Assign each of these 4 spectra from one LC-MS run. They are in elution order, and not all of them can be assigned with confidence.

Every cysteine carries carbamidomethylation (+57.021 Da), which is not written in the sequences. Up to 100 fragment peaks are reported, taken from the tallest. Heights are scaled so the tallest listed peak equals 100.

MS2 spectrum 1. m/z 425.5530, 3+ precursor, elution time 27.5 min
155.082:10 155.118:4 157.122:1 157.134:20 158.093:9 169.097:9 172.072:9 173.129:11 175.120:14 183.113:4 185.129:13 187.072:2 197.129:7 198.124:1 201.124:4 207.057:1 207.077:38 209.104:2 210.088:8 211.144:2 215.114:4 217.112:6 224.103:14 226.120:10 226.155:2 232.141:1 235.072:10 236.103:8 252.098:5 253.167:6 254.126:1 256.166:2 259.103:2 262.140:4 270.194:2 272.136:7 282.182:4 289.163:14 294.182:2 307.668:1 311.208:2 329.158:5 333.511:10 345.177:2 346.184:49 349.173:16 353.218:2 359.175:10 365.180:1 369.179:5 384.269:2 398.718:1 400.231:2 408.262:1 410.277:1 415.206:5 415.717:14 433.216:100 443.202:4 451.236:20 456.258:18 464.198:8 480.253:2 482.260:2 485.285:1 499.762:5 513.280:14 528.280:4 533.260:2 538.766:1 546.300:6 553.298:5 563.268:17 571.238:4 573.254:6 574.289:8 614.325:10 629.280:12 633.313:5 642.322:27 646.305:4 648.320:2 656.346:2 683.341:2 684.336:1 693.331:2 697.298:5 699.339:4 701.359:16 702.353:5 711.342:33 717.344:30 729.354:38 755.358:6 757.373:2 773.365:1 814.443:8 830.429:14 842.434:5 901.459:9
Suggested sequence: unassigned

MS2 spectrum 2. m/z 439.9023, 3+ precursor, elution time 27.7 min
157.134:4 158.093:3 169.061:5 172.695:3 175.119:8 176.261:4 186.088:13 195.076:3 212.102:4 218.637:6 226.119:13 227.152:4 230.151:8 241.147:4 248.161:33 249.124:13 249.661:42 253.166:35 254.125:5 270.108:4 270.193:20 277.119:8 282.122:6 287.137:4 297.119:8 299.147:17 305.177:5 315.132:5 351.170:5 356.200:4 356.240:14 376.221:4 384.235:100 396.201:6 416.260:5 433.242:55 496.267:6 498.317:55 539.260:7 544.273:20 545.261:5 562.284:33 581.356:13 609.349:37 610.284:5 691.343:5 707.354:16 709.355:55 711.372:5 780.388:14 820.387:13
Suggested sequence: VR[Methyl]NPQFEGQTK
Probability: 90%
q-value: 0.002
Fragment assignments:
158.093: int. GQ-CO
186.088: int. GQ
212.102: int. NP
226.119: int. PQ
230.151: y2-H2O
241.147: b4++
248.161: y2
249.124: int. FE-CO
253.166: b2-NH3
270.193: b2
277.119: int. FE
287.137: int. GQT
297.119: int. EGQ-H2O
305.177: b5++
315.132: int. EGQ
356.240: a3
376.221: y3
384.235: b3
433.242: y4
544.273: y5-H2O
545.261: y5-NH3
562.284: y5
581.356: a5
609.349: b5
691.343: y6-H2O
709.355: y6
820.387: y7-NH3

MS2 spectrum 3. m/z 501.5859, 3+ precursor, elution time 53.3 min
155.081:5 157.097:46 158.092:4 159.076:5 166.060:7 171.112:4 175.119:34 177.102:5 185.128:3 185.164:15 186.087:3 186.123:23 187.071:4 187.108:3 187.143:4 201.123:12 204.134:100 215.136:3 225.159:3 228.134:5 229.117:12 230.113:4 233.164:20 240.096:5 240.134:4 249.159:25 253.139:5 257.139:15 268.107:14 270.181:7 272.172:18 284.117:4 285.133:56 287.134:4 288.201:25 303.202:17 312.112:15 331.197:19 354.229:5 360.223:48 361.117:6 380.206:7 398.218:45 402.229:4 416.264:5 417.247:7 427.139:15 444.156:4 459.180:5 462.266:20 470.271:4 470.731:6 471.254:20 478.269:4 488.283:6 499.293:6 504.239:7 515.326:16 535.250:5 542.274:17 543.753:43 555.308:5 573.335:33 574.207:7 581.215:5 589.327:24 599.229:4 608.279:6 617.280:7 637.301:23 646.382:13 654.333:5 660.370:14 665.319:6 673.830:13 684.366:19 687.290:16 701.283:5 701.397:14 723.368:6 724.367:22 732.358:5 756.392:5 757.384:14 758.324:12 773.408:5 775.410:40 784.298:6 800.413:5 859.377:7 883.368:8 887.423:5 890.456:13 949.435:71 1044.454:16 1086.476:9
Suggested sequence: no reliable match

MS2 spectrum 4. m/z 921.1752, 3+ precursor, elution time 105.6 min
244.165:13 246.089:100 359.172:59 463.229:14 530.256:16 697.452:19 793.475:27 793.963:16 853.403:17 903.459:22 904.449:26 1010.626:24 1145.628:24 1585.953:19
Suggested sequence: unassigned

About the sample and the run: The sample was obtained from Nitrospira marina Nb-295. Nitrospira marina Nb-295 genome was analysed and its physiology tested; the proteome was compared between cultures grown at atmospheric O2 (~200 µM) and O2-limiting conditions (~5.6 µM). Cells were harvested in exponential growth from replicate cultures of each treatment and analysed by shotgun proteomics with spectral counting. Sample conditions: strain: Nb-295; material: cells. Protease used: trypsin. These spectra were measured on Q Exactive.